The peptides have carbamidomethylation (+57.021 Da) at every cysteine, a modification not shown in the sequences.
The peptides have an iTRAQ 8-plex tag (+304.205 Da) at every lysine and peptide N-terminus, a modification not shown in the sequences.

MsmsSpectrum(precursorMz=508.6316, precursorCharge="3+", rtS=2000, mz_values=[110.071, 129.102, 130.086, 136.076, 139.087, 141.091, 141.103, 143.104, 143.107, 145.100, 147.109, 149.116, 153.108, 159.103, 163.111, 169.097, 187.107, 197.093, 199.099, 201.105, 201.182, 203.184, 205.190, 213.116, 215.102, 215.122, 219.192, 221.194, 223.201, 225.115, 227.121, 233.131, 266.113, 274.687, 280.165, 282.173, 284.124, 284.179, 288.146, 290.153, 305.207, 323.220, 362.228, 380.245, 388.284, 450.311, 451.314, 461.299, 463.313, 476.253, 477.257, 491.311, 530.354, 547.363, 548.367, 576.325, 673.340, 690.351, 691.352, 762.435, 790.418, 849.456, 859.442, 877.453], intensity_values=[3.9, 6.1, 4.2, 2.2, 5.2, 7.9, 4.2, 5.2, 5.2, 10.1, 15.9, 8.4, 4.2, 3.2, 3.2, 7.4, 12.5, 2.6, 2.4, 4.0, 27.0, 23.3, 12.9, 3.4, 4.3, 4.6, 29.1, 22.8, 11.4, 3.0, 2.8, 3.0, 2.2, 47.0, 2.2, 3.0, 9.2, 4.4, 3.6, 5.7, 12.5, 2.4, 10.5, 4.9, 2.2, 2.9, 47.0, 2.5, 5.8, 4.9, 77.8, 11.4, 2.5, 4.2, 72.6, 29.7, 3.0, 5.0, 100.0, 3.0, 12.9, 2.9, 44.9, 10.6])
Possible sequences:
1) GDVDVSVPK [0.99]
Theoretical neutral mass: 1522.8816 Da
Cleavages seen: 8 of 8
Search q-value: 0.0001
Precursor neutral mass: 1522.873 Da
Stretches of unproven order: none
Fragment annotation: internal VS-H2O = 169.097, internal VS = 187.107, internal DV = 215.102, y2 2+ = 274.687, b1 = 362.228, y1 = 451.314, b2 = 477.257, y2-H2O = 530.354, y2 = 548.367, b3 = 576.325, b4-H2O = 673.340, b4 = 691.352, b5 = 790.418, a6 = 849.456, b6-H2O = 859.442, b6 = 877.453

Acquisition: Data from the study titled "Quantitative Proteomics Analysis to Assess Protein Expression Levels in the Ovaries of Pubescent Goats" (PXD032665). Sampled organism(s): Capra hircus. Experimental condition: strain: Anhui white goat; material: ovary; itraq mix: prepubertal and pubertal ovaries. Protease for the digest: trypsin. The peptides were measured on Q Exactive HF.